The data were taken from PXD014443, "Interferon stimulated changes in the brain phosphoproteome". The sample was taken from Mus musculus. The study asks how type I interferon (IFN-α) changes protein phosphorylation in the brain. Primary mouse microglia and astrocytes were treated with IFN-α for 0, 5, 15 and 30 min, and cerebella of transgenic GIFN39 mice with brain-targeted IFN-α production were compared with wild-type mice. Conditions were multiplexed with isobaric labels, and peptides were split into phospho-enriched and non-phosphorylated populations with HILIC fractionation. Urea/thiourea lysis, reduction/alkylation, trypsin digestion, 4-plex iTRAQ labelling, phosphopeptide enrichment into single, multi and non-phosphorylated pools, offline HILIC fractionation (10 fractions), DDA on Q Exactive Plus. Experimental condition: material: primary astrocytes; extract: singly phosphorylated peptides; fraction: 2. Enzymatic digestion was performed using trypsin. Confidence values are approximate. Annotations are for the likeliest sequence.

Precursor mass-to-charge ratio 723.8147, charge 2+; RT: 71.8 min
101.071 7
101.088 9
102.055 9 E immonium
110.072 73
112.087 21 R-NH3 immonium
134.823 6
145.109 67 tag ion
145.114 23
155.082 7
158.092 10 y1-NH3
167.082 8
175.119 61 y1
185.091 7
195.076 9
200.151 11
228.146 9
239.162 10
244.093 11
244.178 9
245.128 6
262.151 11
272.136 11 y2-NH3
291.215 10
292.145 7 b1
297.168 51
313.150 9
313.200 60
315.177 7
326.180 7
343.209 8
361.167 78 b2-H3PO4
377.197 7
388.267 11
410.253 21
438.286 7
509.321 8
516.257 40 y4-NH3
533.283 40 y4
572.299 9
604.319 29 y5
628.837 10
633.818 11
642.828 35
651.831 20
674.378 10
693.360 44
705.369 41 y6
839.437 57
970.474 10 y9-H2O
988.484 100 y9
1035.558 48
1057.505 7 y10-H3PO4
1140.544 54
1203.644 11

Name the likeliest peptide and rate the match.
[iTRAQ4plex]-M[Oxidation]S[Phospho]PGETAPFNR, probability 99%

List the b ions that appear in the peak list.
b1.

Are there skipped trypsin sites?
Count: 0.

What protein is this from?
1-phosphatidylinositol 4,5-bisphosphate phosphodiesterase epsilon-1 (Plce1, Q8K4S1), residues 1689 to 1699.